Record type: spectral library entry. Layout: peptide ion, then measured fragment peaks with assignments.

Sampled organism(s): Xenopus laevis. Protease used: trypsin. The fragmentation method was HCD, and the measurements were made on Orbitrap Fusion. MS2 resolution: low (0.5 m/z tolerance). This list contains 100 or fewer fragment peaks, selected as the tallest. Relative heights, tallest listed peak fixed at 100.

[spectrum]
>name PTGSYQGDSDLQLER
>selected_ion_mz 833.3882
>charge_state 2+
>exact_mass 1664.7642
[129.03,17.1]; [136.02,20.4] [imm. Y]; [147.09,13.5]; [171.13,51.8] [a(2)]; [175.14,33.1] [y(1)]; [199.06,31.0] [b(2)]; [237.96,29.6] [b(3)-H2O]; [256.08,22.3] [b(3)]; [257.22,11.6]; [260.19,13.1]
[292.08,23.2]; [298.07,15.0]; [304.17,17.7] [y(2)]; [315.13,12.0] [a(4)]; [325.09,32.7] [b(4)-H2O]; [328.07,11.0]; [343.08,32.5] [b(4)]; [361.10,10.5]; [407.14,38.2]; [417.18,22.2] [y(3)]
[418.39,12.5]; [427.17,17.7]; [460.10,14.5]; [488.10,22.4] [b(5)-H2O]; [506.23,17.4] [b(5)]; [545.29,14.9] [y(4)]; [546.18,13.9]; [557.11,26.9]; [571.16,18.3]; [574.28,21.7]
[634.36,12.1]; [658.18,50.6] [y(5)]; [659.28,32.1]; [670.27,23.1]; [677.28,11.1]; [687.24,17.0]; [708.99,9.9]; [735.04,10.6]; [769.44,11.2]; [773.38,15.1] [y(6)]
[776.20,12.0]; [797.57,10.6]; [824.34,40.2] [prec-H2O^2]; [860.39,41.8] [y(7)]; [861.36,33.0]; [905.40,6.0]; [923.08,5.6]; [972.03,10.7]; [975.31,22.3] [y(8)]; [976.41,9.7] [y(8) M+1]
[993.28,6.2]; [1008.30,9.6] [b(10)]; [1022.03,7.7]; [1032.40,100.0] [y(9)]; [1033.34,65.2] [y(9) M+1]; [1034.28,14.0]; [1047.37,7.0]; [1130.88,5.9]; [1143.32,27.5]; [1144.36,20.2]
[1160.42,61.6] [y(10)]; [1161.41,40.1] [y(10) M+1]; [1166.34,6.3]; [1209.36,3.1]; [1216.62,3.7]; [1231.35,5.0] [b(12)-H2O]; [1249.19,6.1]; [1266.44,3.6]; [1280.11,3.4]; [1323.45,31.7] [y(11)]
[1324.51,22.4] [y(11) M+1]; [1326.09,6.7]; [1378.93,3.8]; [1387.36,3.4]; [1392.50,3.2] [y(12)-H2O]; [1410.60,15.1] [y(12)]; [1411.46,7.5] [y(12) M+1]; [1450.56,4.9] [y(13)-NH3]; [1451.63,8.7]; [1467.54,42.1] [y(13)]
[1468.48,51.7]; [1550.55,4.8] [y(14)-H2O]; [1551.63,7.5] [y(14)-NH3]; [1562.75,4.1]; [1568.59,18.1] [y(14)]; [1569.70,20.8] [y(14) M+1]; [1578.65,4.7]; [1607.74,2.2]; [1629.85,1.9]; [1637.63,1.6]
Estimated confidence: 99%